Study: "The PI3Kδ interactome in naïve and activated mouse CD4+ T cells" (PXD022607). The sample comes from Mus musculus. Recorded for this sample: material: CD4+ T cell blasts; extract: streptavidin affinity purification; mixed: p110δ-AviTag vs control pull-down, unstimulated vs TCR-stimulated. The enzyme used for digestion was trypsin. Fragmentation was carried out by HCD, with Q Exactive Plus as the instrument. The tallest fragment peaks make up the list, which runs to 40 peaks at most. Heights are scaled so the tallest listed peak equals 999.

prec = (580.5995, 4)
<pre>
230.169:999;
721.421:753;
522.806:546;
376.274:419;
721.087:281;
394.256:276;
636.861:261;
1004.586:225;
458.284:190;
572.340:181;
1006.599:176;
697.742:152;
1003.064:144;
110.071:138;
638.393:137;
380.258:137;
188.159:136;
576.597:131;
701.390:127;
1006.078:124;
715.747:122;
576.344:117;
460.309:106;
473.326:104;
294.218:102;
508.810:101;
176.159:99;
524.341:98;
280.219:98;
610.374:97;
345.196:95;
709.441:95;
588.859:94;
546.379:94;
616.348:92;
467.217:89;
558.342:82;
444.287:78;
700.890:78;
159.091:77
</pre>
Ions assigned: y1 +K(tmt) (376.274); y3 2+ +WK(tmt) (460.309); y4 2+ +Q (524.341); y5 2+ +E (588.859); y6 2+ +V (638.393); b1 2+ +(tmt)-K(tmt) (294.218); b3 2+ +AE (394.256); b4 2+ +Q (458.284); b5 2+ +E (522.806); b6 2+ +V (572.340); b7 2+ +E (636.861); b8 2+ +Q (700.890); prec-NH3 4+ (576.344); immonium W (159.091); cleaved tag (230.169); prec-NH3 4+ isotope (576.597); b8 2+ isotope (701.390)
Proposed peptides:
1. (tmt)-K(tmt)AEQEVEQWK(tmt)K(tmt): almost certain
Modified residues: a TMT 6/10/11-plex tag on the N-terminus, a TMT 6/10/11-plex tag on K1, a TMT 6/10/11-plex tag on K10 and a TMT 6/10/11-plex tag on K11; Elemental formula: C94[13C]16H179N21[15N]4O28; Calculated monoisotopic mass: 2318.3770 Da; Error: -3.5 ppm; Matched intensity: 53%; Source protein: Formin-like protein 1 (Fmnl1, Q9JL26); Residues: 994-1004; Taxon: Mus musculus; Measured neutral mass: 2318.369 Da